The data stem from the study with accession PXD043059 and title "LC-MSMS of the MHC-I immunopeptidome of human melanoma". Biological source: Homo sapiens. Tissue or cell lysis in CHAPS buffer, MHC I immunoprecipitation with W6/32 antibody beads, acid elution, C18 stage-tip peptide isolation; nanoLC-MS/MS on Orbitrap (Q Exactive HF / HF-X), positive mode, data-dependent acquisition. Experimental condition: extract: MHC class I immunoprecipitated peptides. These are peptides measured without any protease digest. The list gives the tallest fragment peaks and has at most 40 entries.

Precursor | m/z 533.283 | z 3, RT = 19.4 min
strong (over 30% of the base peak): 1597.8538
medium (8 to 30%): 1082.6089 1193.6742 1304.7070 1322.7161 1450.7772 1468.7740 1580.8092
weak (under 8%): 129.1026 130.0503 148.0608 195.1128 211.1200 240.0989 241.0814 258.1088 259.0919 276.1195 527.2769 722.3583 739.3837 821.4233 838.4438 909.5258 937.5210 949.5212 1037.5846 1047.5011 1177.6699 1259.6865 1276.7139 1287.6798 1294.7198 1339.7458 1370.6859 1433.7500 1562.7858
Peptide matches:
1) ARPREEVVQKEQE (prob. 99%)
Explained intensity: 42%
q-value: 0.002
Organism: Homo sapiens
Measured neutral mass: 1596.827 Da
Peak annotations: 130.0503 is y1-H2O, 148.0608 is y1, 211.1200 is b2-NH3, 258.1088 is y2-H2O, 259.0919 is y2-NH3, 276.1195 is y2, 527.2769 is precursor-H2O+++, 722.3583 is b6-NH3, 739.3837 is b6, 821.4233 is b7-NH3, 909.5258 is a8, 937.5210 is b8, 1193.6742 is b10, 1294.7198 is a11, 1304.7070 is b11-H2O, 1322.7161 is b11, 1370.6859 is y11, 1433.7500 is b12-NH3, 1450.7772 is b12